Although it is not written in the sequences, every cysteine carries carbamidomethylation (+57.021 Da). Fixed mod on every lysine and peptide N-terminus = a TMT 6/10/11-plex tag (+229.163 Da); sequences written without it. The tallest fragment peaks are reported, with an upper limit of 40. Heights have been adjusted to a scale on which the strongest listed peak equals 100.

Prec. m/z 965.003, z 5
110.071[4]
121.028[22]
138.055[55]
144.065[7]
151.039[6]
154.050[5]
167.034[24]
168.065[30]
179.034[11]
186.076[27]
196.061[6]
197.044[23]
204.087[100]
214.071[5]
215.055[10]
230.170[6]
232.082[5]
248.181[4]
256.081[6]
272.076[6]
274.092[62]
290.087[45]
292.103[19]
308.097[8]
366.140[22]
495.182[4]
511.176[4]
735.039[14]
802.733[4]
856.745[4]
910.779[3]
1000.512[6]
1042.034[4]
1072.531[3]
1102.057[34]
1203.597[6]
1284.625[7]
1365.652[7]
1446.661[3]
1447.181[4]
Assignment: unknown

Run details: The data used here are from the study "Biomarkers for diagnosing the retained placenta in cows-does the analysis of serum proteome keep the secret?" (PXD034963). Organism: Bos taurus. The study asked whether the serum proteome of dairy cows reveals biomarkers of retained placenta. Serum collected 12-24 h after calving from 9 cows with retained placenta and 6 with physiologic puerperium was compared by TMT-labelled LC-MS/MS, with each run holding five samples plus a pooled internal standard. Conditions of this sample: material: serum; time: 12-24 h after calving; mixed groups: retained placenta and physiologic puerperium samples plus pooled internal standard. Proteolytic enzyme: trypsin. Acquisition was done on Q Exactive.